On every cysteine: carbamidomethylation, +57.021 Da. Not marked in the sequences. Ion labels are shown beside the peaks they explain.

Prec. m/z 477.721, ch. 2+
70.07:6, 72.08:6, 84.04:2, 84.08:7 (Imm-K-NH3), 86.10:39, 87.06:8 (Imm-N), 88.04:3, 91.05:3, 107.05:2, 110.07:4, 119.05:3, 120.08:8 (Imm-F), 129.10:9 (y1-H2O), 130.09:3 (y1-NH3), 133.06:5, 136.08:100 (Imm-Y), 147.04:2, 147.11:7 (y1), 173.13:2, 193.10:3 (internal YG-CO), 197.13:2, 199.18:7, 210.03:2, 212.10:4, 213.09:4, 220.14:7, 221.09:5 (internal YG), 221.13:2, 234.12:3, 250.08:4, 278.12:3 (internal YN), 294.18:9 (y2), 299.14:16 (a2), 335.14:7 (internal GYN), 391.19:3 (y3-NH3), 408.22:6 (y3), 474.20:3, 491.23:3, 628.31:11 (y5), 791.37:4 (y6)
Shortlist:
1. YYGYNFK 0.99
Modifications: none
Elemental formula: C48H59N9O12
Calculated mass: 953.4283 Da
Intensity explained: 63%
Cleavages seen: 5 of 6
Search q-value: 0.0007
Protein's organism: Plasmodium falciparum
Residues whose order the peaks leave open: G3-Y4

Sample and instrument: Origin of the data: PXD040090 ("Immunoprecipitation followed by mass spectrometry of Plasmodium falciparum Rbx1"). The sample comes from Plasmodium falciparum 3D7. Sample details: treatment: Myc-Trap immunoprecipitation; extract: anti-Myc immunoprecipitate eluate. Proteolysis was carried out with trypsin. Spectra were acquired by HCD fragmentation; the instrument was Q Exactive HF.